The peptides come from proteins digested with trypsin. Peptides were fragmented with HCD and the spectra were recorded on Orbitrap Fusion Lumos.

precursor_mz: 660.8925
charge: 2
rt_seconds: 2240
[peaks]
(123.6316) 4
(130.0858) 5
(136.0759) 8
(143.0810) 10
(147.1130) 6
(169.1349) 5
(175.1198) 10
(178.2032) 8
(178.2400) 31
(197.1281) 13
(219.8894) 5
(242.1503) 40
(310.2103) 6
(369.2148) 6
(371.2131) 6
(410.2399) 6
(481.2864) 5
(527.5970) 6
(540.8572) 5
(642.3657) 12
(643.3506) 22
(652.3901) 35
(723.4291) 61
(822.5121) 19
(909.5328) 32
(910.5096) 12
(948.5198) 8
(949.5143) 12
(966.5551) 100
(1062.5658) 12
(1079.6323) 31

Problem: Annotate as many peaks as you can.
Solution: 175.12: y1 +R, 652.39: y6, 723.43: y7 +A, 909.53: y9 +SV, 966.56: y10 +G, 1079.63: y11 +L, 143.08: b2 +AA, 242.15: b3 +V, 949.51: y10-17, 481.29: b6-18

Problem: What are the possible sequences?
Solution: AAVLGSVAGALHVR (prob. 0.99)